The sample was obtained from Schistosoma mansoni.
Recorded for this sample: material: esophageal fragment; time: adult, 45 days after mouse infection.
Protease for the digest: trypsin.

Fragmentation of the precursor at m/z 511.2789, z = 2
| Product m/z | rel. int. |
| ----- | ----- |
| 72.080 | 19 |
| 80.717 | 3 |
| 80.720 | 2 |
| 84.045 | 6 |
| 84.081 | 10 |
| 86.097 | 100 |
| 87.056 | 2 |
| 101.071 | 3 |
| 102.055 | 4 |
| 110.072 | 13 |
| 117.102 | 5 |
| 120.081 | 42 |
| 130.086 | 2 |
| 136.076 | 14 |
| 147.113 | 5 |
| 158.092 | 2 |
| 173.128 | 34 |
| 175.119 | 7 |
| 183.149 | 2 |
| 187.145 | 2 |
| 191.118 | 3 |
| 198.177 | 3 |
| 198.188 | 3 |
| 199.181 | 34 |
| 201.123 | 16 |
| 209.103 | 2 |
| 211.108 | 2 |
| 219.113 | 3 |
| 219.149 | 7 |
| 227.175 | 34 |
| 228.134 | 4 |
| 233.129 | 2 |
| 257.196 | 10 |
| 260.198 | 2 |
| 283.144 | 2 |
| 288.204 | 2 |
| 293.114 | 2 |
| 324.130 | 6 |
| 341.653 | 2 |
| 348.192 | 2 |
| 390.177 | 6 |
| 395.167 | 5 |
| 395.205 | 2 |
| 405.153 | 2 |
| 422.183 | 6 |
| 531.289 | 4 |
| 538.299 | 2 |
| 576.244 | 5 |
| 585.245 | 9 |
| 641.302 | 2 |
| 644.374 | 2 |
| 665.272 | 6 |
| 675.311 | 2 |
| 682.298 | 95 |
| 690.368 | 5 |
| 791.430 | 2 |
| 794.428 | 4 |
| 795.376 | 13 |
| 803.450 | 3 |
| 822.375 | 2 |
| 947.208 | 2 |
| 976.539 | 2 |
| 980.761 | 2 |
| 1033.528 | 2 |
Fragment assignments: 86.097 [imm. L/I] | 136.076 [imm. Y] | 158.092 [y1-NH3] | 175.119 [y1] | 199.181 [a2] | 227.175 [b2] | 341.653 [y5++] | 405.153 [y3-NH3] | 422.183 [y3] | 585.245 [y4] | 665.272 [y5-NH3] | 682.298 [y5] | 795.376 [y6]
Likeliest peptide: LLIPYSC[+57.0215]R (confidence 98%)
Mods: carbamidomethylation on C7 | Molecular formula: C46H76N12O12S | Monoisotopic mass: 1020.5426 Da | Error: +0.6 ppm | Intensity explained: 54% | Cleavages seen: 5 of 7 | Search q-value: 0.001 | Residues whose order the peaks leave open: S6-C7